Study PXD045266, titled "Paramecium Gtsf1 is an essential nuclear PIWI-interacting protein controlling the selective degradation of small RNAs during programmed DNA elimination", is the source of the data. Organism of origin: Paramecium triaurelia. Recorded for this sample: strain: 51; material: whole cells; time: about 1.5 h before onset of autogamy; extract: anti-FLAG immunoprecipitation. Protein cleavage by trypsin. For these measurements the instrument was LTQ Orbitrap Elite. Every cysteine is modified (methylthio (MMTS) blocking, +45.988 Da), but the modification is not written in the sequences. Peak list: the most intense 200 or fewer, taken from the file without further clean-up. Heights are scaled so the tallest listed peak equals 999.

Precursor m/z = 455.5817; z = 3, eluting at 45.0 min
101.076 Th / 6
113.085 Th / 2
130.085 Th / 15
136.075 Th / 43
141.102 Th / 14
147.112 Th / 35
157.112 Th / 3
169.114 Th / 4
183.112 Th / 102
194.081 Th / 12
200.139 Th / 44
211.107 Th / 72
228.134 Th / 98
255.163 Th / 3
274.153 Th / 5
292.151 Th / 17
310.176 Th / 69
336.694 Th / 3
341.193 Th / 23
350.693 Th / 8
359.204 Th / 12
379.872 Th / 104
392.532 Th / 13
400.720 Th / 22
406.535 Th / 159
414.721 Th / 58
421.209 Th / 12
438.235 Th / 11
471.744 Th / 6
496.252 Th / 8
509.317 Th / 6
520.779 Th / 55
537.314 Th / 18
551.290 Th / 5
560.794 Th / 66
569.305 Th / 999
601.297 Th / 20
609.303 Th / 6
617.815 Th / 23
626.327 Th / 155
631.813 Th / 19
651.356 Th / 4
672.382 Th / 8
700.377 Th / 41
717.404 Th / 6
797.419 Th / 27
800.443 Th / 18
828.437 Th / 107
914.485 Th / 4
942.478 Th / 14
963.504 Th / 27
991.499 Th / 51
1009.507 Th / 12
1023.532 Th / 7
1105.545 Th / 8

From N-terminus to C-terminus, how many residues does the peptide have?
11 amino acid residues.

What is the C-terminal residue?
Lysine [K].

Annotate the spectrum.
147.112 y1, 310.176 y2, 438.235 y3, 601.297 y4, 797.419 y6, 520.779 y8++, 569.305 y9++, 379.872 y9+++, 626.327 y10++, 228.134 b2, 130.085 y1-NH3, 421.209 y3-NH3, 1023.532 y8-NH3, 560.794 y9-NH3++, 617.815 y10-NH3++, 211.107 b2-NH3, 551.290 b5-NH3, 200.139 a2, 341.193 internal PSR, 537.314 internal PSRPV, 700.377 internal PSRPVY, 136.075 imm. Y

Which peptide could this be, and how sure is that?
LNPSRPVYQYK - near certain, 99%